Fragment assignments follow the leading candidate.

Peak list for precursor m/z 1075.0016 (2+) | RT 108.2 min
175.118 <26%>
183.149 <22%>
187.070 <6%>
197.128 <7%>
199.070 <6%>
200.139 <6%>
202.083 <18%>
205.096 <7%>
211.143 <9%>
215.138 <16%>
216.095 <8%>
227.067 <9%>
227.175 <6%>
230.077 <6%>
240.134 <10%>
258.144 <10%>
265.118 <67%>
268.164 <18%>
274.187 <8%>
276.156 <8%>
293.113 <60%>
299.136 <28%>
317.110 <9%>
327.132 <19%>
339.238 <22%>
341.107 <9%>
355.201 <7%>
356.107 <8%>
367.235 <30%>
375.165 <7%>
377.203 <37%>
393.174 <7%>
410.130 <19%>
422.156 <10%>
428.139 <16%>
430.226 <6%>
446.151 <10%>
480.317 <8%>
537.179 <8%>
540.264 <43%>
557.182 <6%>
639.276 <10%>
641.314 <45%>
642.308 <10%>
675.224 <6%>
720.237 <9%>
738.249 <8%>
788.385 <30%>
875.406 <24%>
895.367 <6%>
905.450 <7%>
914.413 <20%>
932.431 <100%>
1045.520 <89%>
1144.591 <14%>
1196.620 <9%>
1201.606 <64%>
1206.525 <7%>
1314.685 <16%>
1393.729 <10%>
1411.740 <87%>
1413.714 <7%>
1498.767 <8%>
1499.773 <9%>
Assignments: 276.156 (y2 +EK); 377.203 (y3 +T); 540.264 (y4 +Y); 641.314 (y5 +T); 788.385 (y6 +F); 875.406 (y7 +S); 932.431 (y8 +G); 1045.520 (y9 +I); 1144.591 (y10 +V); 1201.606 (y11 +G); 1314.685 (y12 +L); 1411.740 (y13 +P); 1498.767 (y14 +S); 293.113 (b2 +YE); 422.156 (b3 +E); 537.179 (b4 +D); 738.249 (b6 +NS); 258.144 (y2-H2O); 914.413 (y8-H2O); 1393.729 (y13-H2O); 720.237 (b6-H2O); 265.118 (a2); 183.149 (internal PL-CO); 202.083 (internal NS); 211.143 (internal PL); 230.077 (internal DN); 268.164 (internal PLG); 299.136 (internal NSP); 317.110 (internal DNS); 367.235 (internal PLGV); 393.174 (internal GSFT); 446.151 (internal EDNS); 480.317 (internal PLGVI); 1499.773 (y14 M+1)
Assignment: YEEDNSPLGVIGSFTYTEK
Match confidence: 0.99
Close rivals: none
Theoretical neutral mass: 2147.9899 Da | Measured neutral mass: 2147.989 Da | Residues whose order the peaks leave open: Y1-E2, E18-K19

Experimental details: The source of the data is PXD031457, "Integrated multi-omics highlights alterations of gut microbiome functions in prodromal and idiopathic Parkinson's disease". Sample conditions: organism: human gut metagenome; material: feces. Digestion protease: trypsin. MS instrument: Q Exactive HF.